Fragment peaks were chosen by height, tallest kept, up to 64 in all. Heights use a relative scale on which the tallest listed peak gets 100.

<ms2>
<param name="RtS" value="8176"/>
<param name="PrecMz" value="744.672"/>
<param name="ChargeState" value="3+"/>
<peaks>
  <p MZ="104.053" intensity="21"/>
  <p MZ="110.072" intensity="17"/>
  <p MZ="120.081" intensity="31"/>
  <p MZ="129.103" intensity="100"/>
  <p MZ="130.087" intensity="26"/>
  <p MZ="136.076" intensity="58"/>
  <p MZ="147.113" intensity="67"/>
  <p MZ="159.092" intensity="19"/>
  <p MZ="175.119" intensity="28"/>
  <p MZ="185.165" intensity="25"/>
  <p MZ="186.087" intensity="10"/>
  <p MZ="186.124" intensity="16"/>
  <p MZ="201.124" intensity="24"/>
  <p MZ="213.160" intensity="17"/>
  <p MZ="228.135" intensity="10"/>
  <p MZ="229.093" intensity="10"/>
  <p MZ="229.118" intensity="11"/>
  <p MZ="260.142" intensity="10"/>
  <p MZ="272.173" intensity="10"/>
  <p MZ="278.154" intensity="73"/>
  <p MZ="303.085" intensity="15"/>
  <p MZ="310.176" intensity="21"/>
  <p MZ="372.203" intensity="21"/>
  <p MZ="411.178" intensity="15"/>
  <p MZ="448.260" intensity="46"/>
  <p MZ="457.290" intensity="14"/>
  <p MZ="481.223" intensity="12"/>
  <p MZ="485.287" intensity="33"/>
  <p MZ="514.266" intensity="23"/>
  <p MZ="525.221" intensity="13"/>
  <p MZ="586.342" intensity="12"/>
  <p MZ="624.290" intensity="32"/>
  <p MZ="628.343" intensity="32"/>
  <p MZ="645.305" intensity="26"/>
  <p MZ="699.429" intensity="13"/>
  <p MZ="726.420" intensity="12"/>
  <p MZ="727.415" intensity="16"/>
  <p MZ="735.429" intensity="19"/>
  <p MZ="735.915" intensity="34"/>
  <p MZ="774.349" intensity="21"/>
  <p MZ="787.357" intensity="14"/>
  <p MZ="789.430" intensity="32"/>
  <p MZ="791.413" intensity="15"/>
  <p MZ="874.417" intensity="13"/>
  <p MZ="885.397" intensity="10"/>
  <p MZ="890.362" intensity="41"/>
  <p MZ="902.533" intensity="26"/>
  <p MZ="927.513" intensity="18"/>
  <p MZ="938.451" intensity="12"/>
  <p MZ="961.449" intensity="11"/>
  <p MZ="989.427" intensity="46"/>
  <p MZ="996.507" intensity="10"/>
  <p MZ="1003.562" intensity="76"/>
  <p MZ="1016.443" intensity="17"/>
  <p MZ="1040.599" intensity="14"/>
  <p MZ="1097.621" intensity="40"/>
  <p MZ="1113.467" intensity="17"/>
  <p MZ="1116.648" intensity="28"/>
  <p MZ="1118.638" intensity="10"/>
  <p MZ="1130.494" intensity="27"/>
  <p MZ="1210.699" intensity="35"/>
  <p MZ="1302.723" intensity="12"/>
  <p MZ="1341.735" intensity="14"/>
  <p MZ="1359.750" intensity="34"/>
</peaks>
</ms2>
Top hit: SWHNVYCVINNQEMGFYK
Reliability: very high
Modified residues: none | Formula: C101H142N26O28S2 | Theoretical neutral mass: 2230.9928 Da | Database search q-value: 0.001 | Organism: Homo sapiens | Order not fixed by the main ion series: S1-H3, N11-Q12, G15-F16
Fragment ions: 104.053: immonium M, 110.072: immonium H, 120.081: immonium F, 129.103: y1-H2O, 130.087: y1-NH3, 136.076: immonium Y, 147.113: y1, 159.092: immonium W, 310.176: y2, 411.178: b3, 514.266: y4, 525.221: b4, 624.290: b5, 645.305: y5, 774.349: y6, 787.357: b6, 890.362: b7, 989.427: b8, 1016.443: y8, 1113.467: y9-NH3, 1130.494: y9

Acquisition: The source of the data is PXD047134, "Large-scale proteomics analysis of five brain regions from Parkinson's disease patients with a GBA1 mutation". Sample from Homo sapiens. Recorded for this sample: material: brain tissue; clinical group: idiopathic Parkinson's disease. Enzymatic digestion was performed using trypsin. Recorded with HCD fragmentation (instrument: Q Exactive HF).